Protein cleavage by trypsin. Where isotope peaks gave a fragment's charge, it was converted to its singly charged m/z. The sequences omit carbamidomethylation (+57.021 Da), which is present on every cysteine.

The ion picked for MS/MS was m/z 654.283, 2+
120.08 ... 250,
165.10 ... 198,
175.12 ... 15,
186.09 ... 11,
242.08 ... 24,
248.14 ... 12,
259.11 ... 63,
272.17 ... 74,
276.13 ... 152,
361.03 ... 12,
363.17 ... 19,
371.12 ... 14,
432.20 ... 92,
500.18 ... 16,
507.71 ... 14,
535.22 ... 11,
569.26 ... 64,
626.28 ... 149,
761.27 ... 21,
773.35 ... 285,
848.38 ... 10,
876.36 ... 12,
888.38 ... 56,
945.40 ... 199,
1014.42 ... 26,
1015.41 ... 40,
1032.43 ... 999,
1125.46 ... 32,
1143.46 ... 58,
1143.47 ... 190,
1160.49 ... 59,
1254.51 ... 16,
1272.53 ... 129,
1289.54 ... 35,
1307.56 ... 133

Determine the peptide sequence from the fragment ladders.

Precursor m/z = 654.283, charge = 2+, neutral mass = 1306.551 Da.

y fragments, read from the C-terminus, starting with one water and one proton (19.018):
y1 175.12: +156.10 = R
y2 272.17: +97.05 = P
y3 432.20: +160.03 = C(+57.02)
y4 569.26: +137.06 = H
y5 626.28: +57.02 = G
y6 773.35: +147.07 = F
y7 888.38: +115.03 = D
y8 945.40: +57.02 = G
y9 1032.43: +87.03 = S
y10 1160.49: +128.06 = Q
MH+ minus the last y ion: 147.07 = F

In the b series, reading runs from the N-terminus and begins at a proton (1.007):
b2 276.13: +275.12 = a mass that would fit F + Q, or K + M(+15.99)
b3 363.17: +87.04 = S
b5 535.22: +172.05 = a mass that would fit D + G
b ion 876.36: +341.14 = a gap (residues unknown)
Delta mass, final b ion to full peptide (MH+ minus water): 413.19 = a gap (residues unknown)

For the matched peptide, FQSGDFGHCPR, the calculated mass is 1306.551 Da.

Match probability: 99%
Ion assignments: 175.12: y1 | 272.17: y2 | 432.20: y3 | 569.26: y4 | 626.28: y5 | 773.35: y6 | 888.38: y7 | 945.40: y8 | 1032.43: y9 | 1160.49: y10 | 276.13: b2 | 363.17: b3 | 535.22: b5 | 876.36: b8 | 1014.42: y9-H2O | 1015.41: y9-NH3 | 507.71: y9-H2O++ | 1143.46: y10-NH3 | 259.11: b2-NH3 | 248.14: a2 | 1307.56: parent | 120.08: F immonium